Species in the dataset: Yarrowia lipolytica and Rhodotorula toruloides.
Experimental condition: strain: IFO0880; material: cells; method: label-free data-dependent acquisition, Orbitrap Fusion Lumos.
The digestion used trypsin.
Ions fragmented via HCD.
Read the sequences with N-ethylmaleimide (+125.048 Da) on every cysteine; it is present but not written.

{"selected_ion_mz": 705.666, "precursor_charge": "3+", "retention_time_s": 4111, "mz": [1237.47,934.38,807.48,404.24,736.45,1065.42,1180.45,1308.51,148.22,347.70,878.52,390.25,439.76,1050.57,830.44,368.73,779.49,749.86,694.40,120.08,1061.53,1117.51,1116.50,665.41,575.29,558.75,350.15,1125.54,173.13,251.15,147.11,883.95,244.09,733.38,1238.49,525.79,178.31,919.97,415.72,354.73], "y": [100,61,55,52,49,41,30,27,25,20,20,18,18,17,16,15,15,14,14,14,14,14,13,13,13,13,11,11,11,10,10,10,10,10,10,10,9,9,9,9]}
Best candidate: LNRLPAAAAGDMCMCTVK
Estimated probability: 99%
Elemental formula: C88H147N25O27S4
Calculated monoisotopic mass: 2113.9781 Da
Matched intensity: 66%
Cleavages seen: 9 of 17
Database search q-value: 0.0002
Protein: 60S ribosomal protein l23 (FGENESH: predicted gene_9.274, A0A061AUT5)
Location: 50-67
Organism: Rhodotorula toruloides
Neutral mass: 2113.976 Da
Order not shown by the fragments: L1-A6, C13-M14, C15-V17
Fragment annotation:
ion	m/z
y9	1237.47
y6	934.38
b8	807.48
b8 2+	404.24
b7	736.45
y7	1065.42
y8	1180.45
y10	1308.51
b9	878.52
b9 2+	439.76
b11	1050.57
b7 2+	368.73
a8	779.49
b6	665.41
y4	575.29
y1	147.11
int. AGD	244.09
b11 2+	525.79